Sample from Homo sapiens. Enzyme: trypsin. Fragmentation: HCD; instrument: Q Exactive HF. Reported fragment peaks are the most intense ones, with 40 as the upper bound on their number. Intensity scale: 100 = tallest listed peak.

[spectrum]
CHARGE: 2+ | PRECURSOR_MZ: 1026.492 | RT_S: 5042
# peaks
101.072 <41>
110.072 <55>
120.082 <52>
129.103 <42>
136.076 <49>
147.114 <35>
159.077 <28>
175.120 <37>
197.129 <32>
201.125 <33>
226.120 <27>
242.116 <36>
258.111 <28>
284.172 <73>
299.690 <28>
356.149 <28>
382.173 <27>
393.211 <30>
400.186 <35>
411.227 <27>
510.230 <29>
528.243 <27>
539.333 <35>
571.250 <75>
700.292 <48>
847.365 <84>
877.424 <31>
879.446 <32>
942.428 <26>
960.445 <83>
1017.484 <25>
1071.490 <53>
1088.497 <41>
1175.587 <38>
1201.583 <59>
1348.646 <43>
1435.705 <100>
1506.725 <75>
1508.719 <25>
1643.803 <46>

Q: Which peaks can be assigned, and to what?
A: y1 = 147.114; y2 = 284.172; y5 = 571.250; y6 = 700.292; y7 = 847.365; y8 = 960.445; y9 = 1088.497; y10 = 1201.583; y11 = 1348.646; y12 = 1435.705; y13 = 1506.725; b2 = 159.077; y1-18 = 129.103; y3-17 = 382.173; y8-18 = 942.428; y9-17 = 1071.490; b3-18 = 242.116; b5-18 = 400.186; b6-18 = 528.243; p-18^2 = 1017.484; Q immonium = 101.072; H immonium = 110.072; F immonium = 120.082

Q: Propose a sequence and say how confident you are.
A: GTTGTQASFLQLFEGDDHK
Reliability: 0.99
Lower-ranked matches: -

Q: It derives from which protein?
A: Adenylosuccinate lyase (ADSL, P30566), residues 200 to 218.

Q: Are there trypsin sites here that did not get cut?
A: No, none.

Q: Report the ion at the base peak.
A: At m/z 1435.705: y12, corresponding to the last 12 residues (SFLQLFEGDDHK), charge 1+.

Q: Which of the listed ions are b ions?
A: b2.